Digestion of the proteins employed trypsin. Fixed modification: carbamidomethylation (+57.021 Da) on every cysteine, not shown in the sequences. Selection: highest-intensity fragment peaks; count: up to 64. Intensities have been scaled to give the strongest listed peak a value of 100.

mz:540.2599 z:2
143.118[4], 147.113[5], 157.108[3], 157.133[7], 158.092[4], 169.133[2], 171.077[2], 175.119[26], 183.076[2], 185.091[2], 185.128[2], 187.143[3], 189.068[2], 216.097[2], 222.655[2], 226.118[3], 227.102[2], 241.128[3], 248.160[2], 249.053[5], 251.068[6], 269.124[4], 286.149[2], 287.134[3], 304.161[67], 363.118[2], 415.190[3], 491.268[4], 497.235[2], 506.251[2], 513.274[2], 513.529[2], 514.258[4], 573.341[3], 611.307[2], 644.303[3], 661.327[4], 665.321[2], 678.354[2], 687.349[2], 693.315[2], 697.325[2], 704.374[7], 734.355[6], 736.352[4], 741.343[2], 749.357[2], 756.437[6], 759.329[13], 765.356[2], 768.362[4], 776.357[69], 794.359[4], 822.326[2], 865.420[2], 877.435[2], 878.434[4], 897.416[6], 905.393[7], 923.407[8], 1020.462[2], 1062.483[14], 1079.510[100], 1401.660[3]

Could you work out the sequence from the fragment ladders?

Precursor at m/z 540.2599 and 2+, hence neutral mass 1078.505 Da.

y series read C-terminus first; origin at water plus a proton (19.018):
y1 175.119: +156.101 = R
y2 304.161: +129.042 = E
y? 665.321: +361.160 = an unresolved gap
y? 794.359: +129.038 = E
y? 923.407: +129.048 = E
Difference between MH+ and the last y ion: 156.11 = R

b ions read from the N-terminal end; the starting point is a proton (1.007):
b2 286.149: +285.142 = a gap that fits E + R, or V + W (order open)
b3 415.190: +129.041 = E
b4 514.258: +99.068 = V
b5 661.327: +147.069 = F
b6 776.357: +115.030 = D
b7 905.393: +129.036 = E
MH+ minus water minus the last b ion: 156.11 = R

Matched peptide: REEVFDER. Calculated mass: 1078.504 Da.

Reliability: high
Identified fragments: 175.12 = y1, 304.16 = y2, 665.32 = y5, 794.36 = y6, 923.41 = y7, 286.15 = b2, 415.19 = b3, 514.26 = b4, 661.33 = b5, 776.36 = b6, 905.39 = b7, 157.11 = y1-H2O, 158.09 = y1-NH3, 287.13 = y2-NH3, 269.12 = b2-NH3, 497.24 = b4-NH3, 644.30 = b5-NH3, 759.33 = b6-NH3, 1079.51 = prec